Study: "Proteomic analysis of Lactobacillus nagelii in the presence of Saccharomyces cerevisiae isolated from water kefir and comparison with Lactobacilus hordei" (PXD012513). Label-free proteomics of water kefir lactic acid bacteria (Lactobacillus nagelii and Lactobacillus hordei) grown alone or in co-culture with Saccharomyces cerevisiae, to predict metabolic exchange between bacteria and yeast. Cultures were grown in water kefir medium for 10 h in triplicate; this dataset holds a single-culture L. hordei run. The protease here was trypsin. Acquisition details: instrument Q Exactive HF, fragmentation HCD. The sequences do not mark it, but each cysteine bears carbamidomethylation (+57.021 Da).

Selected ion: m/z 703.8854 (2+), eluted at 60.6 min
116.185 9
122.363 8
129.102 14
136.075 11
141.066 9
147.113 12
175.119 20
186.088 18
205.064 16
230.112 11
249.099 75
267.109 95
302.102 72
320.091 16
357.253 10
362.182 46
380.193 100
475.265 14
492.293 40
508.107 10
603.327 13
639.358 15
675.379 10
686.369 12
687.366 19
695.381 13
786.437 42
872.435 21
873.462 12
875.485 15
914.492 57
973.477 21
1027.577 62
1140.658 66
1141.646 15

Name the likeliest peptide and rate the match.
EHLLQVENSPLK
Match confidence: 0.99
Other contenders: none

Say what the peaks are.
129.10 = y1-H2O, 147.11 = y1, 249.10 = b2-H2O, 267.11 = b2, 357.25 = y3, 362.18 = b3-H2O, 380.19 = b3, 475.27 = b4-H2O, 492.29 = HLLQ internal, 603.33 = b5-H2O, 639.36 = y11++, 687.37 = y6, 695.38 = prec-NH3++, 786.44 = y7, 914.49 = y8, 1027.58 = y9, 1140.66 = y10